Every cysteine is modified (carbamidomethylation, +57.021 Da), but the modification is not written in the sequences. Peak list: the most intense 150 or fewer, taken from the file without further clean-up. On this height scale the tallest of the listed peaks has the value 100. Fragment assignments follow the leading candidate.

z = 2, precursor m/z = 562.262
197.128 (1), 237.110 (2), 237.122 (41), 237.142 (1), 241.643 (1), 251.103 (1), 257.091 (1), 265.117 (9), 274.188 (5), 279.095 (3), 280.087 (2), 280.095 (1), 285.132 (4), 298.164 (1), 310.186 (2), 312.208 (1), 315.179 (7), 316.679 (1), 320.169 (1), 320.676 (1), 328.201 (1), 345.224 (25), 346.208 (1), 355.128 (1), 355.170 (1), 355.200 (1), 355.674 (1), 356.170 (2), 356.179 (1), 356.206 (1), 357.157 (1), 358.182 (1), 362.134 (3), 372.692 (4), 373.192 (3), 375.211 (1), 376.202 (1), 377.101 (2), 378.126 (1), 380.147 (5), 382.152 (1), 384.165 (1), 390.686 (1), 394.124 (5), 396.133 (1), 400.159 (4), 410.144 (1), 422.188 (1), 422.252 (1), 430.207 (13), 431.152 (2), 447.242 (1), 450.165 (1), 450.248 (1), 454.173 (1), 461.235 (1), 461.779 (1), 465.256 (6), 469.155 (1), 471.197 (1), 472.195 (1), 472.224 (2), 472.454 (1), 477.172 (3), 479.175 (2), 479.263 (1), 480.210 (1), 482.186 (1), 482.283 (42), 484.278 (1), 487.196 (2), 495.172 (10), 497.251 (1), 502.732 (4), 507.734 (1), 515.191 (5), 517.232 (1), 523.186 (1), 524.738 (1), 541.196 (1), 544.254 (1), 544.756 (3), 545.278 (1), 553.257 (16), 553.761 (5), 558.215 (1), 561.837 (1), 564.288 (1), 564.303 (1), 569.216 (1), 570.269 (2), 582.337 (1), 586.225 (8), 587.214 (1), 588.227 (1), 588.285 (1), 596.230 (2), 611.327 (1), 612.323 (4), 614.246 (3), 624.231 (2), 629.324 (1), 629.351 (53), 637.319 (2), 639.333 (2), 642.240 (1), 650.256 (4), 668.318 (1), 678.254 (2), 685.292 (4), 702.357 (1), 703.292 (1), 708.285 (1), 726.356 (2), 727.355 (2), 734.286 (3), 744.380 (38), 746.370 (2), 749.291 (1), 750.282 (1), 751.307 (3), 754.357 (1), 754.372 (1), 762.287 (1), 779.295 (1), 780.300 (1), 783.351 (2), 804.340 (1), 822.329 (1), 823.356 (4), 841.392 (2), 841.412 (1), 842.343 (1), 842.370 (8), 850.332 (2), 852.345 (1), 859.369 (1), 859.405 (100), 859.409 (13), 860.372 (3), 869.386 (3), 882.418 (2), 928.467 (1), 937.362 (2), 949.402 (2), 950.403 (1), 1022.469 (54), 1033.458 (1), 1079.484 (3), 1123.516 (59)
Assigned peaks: y_7 = 859.405; parent = 1123.516; y_8 = 1022.469; y_5 = 629.351; y_4 = 482.283; a_2 = 237.122; y_6 = 744.380; y_3 = 345.224; parent-H2O 2+ = 553.257; y_7 2+ = 430.207; b_4 = 495.172; b_2 = 265.117; y_7-NH3 = 842.370; y_5 2+ = 315.179; y_4-NH3 = 465.256; parent-H2O 2+ isotope = 553.761; b_3 = 380.147; y_2 = 274.188; internal-DDFH = 515.191; internal-YDD = 394.124; y_5-NH3 = 612.323; y_6 2+ = 372.692; internal-DFH = 400.159; y_8-H2O 2+ = 502.732; internal-FH = 285.132; y_6 2+ isotope = 373.192; a_6 = 751.307; a_5 = 614.246; internal-YD = 279.095; b_3-H2O = 362.134; b_7 = 850.332; b_5-H2O = 624.231; internal-FHA = 356.170; y_7-H2O = 841.392; b_8 = 949.402; b_5 = 642.240; b_8 isotope = 950.403; internal-DFHA = 471.197; b_6 = 779.295; b_6 isotope = 780.300; y_4 2+ = 241.643; internal-YD-CO = 251.103; internal-YDDF = 541.196; y_3-NH3 = 328.201; internal-DDF = 378.126
Best hit: TYDDFHAVR 99%
PTMs: none
Molecular formula: C50H70N14O16
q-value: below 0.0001
Source protein: ABC transporter ATP-binding protein (CCNA_03408, A0A0H3CC83)
Neutral mass: 1122.509 Da
Order not fixed by the main ion series: none

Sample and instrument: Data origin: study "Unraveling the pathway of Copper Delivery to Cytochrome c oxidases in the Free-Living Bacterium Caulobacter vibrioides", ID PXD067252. Sampled organism(s): Caulobacter vibrioides NA1000. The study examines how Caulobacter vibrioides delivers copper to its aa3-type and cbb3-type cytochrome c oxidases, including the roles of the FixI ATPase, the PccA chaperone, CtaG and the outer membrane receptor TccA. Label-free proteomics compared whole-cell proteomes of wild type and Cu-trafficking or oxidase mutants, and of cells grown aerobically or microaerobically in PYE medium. Conditions of this sample: strain: NA1000; material: whole cells. The proteins were cleaved with trypsin. Instrument used: timsTOF Pro.